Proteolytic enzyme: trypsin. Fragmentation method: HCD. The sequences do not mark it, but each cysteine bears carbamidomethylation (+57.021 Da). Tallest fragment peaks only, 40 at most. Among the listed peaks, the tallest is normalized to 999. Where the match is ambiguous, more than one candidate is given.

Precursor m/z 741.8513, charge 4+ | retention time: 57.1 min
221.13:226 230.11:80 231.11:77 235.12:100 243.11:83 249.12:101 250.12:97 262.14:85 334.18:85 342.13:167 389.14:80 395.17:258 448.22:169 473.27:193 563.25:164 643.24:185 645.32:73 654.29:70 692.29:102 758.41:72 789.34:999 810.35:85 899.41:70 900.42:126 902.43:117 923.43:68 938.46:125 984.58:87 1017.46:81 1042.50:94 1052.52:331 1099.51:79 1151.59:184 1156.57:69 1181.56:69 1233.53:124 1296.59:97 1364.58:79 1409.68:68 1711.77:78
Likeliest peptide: FTQNYLDGSVKPHLMSEDIPEDWDK [99%]
Modifications: none | Elemental formula: C132H194N32O44S | Mass error: +3.8 ppm | Share of listed intensity explained: 62% | Backbone bonds with an ion: 13 of 24 | Neutral mass: 2963.376 Da
Fragment ions:
789.34	y6
395.17	y6++
221.13	a2
643.24	internal PEDWD
448.22	y3
342.13	internal PED
563.25	y4
1233.53	y10
902.43	y7
692.29	y5
249.12	b2
235.12	internal PH
262.14	y2
243.11	internal QN
1017.46	y8
230.11	internal TQ
1099.51	y19++
1364.58	y11
1711.77	y14
231.11	b2-H2O
654.29	b5